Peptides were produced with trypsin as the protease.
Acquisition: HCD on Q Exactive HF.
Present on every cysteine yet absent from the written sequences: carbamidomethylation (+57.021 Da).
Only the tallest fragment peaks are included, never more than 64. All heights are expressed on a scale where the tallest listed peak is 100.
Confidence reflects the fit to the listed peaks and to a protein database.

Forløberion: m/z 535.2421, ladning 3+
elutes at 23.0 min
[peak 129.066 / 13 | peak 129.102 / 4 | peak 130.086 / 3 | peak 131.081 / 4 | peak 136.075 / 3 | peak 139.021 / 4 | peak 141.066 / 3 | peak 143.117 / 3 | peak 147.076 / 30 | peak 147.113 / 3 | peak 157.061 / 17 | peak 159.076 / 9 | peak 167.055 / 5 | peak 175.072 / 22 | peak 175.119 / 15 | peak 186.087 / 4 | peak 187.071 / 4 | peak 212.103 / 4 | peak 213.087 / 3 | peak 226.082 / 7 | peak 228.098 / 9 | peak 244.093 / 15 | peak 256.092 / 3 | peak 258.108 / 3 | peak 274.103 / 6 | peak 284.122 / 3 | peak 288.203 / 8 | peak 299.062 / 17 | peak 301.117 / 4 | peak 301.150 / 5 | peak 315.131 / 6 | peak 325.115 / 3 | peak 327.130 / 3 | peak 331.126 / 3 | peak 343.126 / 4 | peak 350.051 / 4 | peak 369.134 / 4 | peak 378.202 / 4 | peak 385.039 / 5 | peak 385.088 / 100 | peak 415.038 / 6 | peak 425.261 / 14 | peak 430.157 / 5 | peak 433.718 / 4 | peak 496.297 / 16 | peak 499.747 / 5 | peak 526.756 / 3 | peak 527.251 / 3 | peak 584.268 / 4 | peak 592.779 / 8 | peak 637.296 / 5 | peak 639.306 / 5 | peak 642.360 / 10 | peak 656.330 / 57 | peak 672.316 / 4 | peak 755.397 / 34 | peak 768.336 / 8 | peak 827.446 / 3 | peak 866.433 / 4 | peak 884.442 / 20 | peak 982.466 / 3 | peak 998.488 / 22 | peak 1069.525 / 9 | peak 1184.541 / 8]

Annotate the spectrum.
int SA-CO (131.081), int SA-H2O (141.066), a2 (147.076), b2-H2O (157.061), int SA (159.076), b2 (175.072), y1 (175.119), int AN (186.087), int AD (187.071), b3-H2O (244.093), int SAD-H2O (256.092), int ADA (258.108), int SAD (274.103), y2 (288.203), int DAN (301.117), int ANE (315.131), b4-H2O (331.126), int CAH (369.134), y6(2+) (378.202), y3 (425.261), int DANE (430.157), y7-H2O(2+) (433.718), y4 (496.297), y8(2+) (499.747), y9-NH3(2+) (526.756), y10-NH3(2+) (584.268), y10(2+) (592.779), y5-NH3 (639.306), y5 (656.330), y6 (755.397), y7-H2O (866.433), y7 (884.442), y8 (998.488), y9 (1069.525), y10 (1184.541)

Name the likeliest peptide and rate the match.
{"SSSSADANEVCAHIR": "very strong, 99%"}

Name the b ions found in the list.
b2.